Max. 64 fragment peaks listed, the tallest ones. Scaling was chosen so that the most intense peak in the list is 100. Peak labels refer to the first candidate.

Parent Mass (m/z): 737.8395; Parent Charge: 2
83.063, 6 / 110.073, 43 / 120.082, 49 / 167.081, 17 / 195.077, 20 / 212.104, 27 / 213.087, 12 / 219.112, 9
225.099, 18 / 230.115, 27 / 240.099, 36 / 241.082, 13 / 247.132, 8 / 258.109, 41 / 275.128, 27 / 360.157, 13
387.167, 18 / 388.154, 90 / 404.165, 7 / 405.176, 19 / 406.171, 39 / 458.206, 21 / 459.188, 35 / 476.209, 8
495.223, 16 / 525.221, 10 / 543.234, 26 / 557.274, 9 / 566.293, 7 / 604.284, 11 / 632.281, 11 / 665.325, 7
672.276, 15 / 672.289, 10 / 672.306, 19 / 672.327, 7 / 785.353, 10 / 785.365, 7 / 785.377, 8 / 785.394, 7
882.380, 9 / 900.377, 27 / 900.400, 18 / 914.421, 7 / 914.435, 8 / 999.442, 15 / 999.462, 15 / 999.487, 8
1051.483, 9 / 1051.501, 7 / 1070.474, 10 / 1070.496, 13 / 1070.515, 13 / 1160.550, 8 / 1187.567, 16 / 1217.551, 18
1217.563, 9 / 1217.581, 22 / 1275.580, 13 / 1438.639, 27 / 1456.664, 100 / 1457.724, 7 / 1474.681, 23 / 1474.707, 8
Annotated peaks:
* 406.171 = y3+ +HSY
* 543.234 = y4+ +H
* 672.276 = y5+ +E
* 785.353 = y6+ +L
* 900.377 = y7+ +D
* 999.462 = y8+ +V
* 1070.496 = y9+ +A
* 1217.563 = y10+ +F
* 258.109 = b2+ +QE
* 405.176 = b3+ +F
* 476.209 = b4+ +A
* 525.221 = y4-H2O+
* 882.380 = y7-H2O+
* 240.099 = b2-H2O+
* 241.082 = b2-NH3+
* 387.167 = b3-H2O+
* 388.154 = b3-NH3+
* 458.206 = b4-H2O+
* 459.188 = b4-NH3+
* 557.274 = b5-H2O+
* 672.306 = b6-H2O+
* 785.377 = b7-H2O+
* 914.421 = b8-H2O+
* 1051.483 = b9-H2O+
* 1275.580 = b11-H2O+
* 230.115 = a2+
* 219.112 = internal FA
* 225.099 = internal HS
* 247.132 = internal HH-CO
* 275.128 = internal HH
* 495.223 = internal DLEH
* 110.073 = immonium H
* 120.082 = immonium F
Hits:
  QEFAVDLEHHSY	firm
Modifications: none | Chemical formula: C66H91N17O22 | Theoretical neutral mass: 1473.6525 Da | Explained intensity: 60% | Bond coverage: 8 of 11 | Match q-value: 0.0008 | Organism: Homo sapiens | Measured neutral mass: 1473.664 Da | Residues whose order the peaks leave open: Q1-E2, H10-Y12

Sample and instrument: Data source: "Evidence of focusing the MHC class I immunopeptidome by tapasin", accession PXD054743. Sampled organism(s): Homo sapiens. Conditions of this sample: strain: LCL 721.220; material: B-lymphoblast cell line; genotype: HLA-B*44:02 with tapasin; extract: MHC class I immunoaffinity purified peptides, acid eluted; fraction: 7. The samples were not digested with a protease. Measured on TripleTOF 5600.